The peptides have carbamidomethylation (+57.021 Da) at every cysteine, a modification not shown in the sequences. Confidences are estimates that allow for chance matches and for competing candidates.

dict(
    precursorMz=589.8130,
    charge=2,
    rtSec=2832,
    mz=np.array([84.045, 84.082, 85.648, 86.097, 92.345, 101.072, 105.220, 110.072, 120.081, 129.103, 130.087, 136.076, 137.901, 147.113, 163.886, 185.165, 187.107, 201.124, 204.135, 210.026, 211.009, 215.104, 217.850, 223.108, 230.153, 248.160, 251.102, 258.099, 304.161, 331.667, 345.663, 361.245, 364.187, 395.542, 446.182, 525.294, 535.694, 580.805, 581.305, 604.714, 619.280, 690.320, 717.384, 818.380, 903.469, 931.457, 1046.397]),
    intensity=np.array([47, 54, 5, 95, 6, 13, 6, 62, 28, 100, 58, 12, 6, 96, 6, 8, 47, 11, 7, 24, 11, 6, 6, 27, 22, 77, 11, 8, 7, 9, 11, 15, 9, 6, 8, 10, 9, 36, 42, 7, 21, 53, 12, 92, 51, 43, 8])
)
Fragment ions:
84.045	Imm-E-H2O
84.082	Imm-K-NH3
86.097	Imm-L/I
101.072	Imm-Q
120.081	Imm-F
129.103	y1-H2O
130.087	y1-NH3
147.113	y1
230.153	y2-H2O
248.160	y2
345.663	b6^2
361.245	y3
525.294	y9^2
580.805	parent-H2O^2
581.305	parent-NH3^2
619.280	b5
690.320	b6
818.380	b7
903.469	a8
931.457	b8
Rank 1: ERDAFAQLTK [secure, 99%]
Modified residues: none; Molecular formula: C51H83N15O17; Error: +2.0 ppm; Matched intensity: 74%; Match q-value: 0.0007; Stretches of unproven order: R2-F5

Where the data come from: Conditions of this sample: organism: Helicobacter pylori. Digestion was done with trypsin.